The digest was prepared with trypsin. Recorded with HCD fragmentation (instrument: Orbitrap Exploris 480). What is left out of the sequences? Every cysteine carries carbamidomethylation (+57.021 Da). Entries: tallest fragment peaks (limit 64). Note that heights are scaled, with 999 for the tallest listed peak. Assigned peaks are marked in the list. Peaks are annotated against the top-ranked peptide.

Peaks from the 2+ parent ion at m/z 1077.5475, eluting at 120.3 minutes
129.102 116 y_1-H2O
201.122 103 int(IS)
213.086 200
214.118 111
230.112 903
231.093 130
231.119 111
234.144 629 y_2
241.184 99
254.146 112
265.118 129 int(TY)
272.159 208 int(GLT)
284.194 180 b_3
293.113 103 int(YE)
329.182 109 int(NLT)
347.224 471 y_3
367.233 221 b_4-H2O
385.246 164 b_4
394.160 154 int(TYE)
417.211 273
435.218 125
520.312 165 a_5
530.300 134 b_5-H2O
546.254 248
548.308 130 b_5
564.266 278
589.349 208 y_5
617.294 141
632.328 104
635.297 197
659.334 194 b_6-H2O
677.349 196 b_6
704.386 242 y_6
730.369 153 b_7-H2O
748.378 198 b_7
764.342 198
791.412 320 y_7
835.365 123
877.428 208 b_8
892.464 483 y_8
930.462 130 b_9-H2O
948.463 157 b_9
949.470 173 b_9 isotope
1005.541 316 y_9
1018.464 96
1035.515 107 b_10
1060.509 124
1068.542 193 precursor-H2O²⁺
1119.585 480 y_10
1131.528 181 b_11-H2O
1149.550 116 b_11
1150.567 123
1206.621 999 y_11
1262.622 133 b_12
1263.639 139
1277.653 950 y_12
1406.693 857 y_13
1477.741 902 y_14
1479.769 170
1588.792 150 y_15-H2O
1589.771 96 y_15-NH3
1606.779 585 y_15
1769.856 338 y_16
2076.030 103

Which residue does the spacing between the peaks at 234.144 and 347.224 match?
The residue mass of leucine or isoleucine (L/I) is 113.084, which matches the gap of 113.080.

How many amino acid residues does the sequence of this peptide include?
20 residues in total.

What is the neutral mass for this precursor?
2153.080 Da, the result of (m/z minus 1.00728) times 2.

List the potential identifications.
- IGLTYEAEASNLTSDEIISK (0.99)

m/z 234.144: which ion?
m/z 234.144 represents y_2, namely the last 2 residues (SK), charge 1+.

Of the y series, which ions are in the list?
y2, y3, y5, y6, y7, y8, y9, y10, y11, y12, y13, y14, y15 and y16.